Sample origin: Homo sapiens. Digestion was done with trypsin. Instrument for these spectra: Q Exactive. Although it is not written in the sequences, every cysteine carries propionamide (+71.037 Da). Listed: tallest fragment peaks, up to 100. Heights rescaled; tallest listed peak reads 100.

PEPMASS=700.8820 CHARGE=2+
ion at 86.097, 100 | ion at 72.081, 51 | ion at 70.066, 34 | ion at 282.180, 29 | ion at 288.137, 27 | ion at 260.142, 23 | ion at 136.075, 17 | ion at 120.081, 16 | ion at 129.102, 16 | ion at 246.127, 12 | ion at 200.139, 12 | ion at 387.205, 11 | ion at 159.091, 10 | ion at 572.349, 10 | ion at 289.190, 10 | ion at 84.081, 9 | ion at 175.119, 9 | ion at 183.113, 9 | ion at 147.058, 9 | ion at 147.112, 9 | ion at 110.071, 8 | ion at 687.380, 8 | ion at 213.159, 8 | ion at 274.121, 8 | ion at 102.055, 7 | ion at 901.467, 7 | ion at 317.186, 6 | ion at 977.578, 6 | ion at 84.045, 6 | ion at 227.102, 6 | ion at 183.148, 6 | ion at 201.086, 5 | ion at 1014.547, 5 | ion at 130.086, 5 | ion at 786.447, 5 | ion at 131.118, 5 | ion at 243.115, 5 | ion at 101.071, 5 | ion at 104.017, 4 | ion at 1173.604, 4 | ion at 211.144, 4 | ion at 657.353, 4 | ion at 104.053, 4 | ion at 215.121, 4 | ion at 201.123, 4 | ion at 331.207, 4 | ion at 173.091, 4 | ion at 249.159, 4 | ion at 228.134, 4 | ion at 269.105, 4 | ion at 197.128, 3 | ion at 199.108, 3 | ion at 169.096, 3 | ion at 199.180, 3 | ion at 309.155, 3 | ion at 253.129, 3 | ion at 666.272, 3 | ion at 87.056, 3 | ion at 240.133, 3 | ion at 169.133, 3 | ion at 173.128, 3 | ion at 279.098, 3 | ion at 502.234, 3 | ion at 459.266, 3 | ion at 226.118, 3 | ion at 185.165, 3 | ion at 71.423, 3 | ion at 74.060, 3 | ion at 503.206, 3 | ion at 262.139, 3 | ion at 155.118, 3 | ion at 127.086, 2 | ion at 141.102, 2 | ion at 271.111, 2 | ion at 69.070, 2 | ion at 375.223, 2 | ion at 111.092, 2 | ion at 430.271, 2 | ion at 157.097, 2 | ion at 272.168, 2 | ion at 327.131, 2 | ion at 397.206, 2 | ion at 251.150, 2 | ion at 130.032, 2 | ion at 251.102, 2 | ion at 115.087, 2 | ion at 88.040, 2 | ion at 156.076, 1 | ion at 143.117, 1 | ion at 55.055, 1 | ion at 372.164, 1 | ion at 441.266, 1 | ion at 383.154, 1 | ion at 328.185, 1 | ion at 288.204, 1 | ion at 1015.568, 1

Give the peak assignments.
175.119 -> y1, 331.207 -> y3, 459.266 -> y4, 572.349 -> y5, 687.380 -> y6, 786.447 -> y7, 901.467 -> y8, 1014.547 -> y9, 288.137 -> b2, 387.205 -> b3, 260.142 -> a2, 328.185 -> internal-VLD, 502.234 -> internal-CVLD, 72.081 -> imm. V, 84.045 -> imm. Q-NH3, 86.097 -> imm. L/I, 88.040 -> imm. D, 101.071 -> imm. Q

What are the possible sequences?
ICVLDVDLQGVR (99%)

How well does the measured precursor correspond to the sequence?
Since the calculated m/z is 700.8819, the error works out to +0.1 ppm.